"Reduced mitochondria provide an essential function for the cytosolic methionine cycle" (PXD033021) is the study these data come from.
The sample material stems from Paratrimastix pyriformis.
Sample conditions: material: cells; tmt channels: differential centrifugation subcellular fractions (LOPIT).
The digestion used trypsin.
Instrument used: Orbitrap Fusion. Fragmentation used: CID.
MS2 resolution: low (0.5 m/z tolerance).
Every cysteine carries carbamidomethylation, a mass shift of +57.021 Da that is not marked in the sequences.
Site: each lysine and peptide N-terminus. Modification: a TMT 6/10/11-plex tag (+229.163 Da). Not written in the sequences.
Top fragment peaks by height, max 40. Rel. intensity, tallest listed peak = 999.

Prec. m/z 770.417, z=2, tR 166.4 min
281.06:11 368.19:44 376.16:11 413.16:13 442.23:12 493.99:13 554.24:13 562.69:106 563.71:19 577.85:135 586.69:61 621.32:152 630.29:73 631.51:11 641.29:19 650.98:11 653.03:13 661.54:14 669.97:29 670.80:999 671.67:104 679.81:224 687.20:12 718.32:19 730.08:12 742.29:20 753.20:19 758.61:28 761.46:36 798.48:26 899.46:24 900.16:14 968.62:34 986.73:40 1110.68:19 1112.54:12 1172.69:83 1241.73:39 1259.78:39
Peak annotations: 368.19 (y(3) +SVY), 554.24 (y(4) +W), 742.29 (y(6) +TS), 798.48 (b(5)), 899.46 (b(6) +T), 986.73 (b(7) +S), 1172.69 (b(8) +W), 1259.78 (b(9) +S), 968.62 (b(7)-H2O), 1241.73 (b(9)-H2O), 761.46 (precursor-H2O(2+))
Proposed sequence: VIQDLTSWSVY
Probability correct: 0.90
Other candidates: none found
Mods: only the fixed ones
Formula: C69[13C]4H111N14[15N]O21
Calculated monoisotopic mass: 1538.8183 Da
From protein: CDP-diacylglycerol--inositol 3-phosphatidyltransferase (PAPYR_1205, A0ABQ8USD7)
Organism: Paratrimastix pyriformis
Neutral mass: 1538.819 Da
Termini: one end was not made by the enzyme
Order not fixed by the main ion series: V1-L5, V10-Y11